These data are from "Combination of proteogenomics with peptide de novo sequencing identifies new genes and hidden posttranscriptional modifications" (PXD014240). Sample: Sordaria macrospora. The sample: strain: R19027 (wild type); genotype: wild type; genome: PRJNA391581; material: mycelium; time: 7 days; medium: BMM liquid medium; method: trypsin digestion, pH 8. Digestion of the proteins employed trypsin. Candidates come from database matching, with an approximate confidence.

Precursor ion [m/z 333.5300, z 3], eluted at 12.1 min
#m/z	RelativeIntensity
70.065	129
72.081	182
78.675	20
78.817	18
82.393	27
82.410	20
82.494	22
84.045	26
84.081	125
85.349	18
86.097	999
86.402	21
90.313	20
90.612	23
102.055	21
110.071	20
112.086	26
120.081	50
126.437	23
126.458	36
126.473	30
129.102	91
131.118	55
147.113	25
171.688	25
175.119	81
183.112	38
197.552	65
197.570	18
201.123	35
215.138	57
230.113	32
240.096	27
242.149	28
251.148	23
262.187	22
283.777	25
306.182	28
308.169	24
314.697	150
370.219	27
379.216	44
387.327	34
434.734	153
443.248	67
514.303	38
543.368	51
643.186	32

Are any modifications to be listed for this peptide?
No modifications to list.

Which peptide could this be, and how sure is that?
#1 LQEPSLRR - 0.90

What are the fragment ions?
70.065 is immonium P; 84.045 is immonium E-H2O; 86.097 is immonium L/I; 102.055 is immonium E; 112.086 is immonium R-NH3; 175.119 is y1+; 183.112 is internal-SL-H2O; 201.123 is internal-SL; 242.149 is b2+; 306.182 is y5-NH3++; 314.697 is y5++; 379.216 is y6++; 434.734 is y7-NH3++; 443.248 is y7++; 514.303 is y4-NH3+

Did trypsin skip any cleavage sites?
Missed cleavage count: 1; located after R7.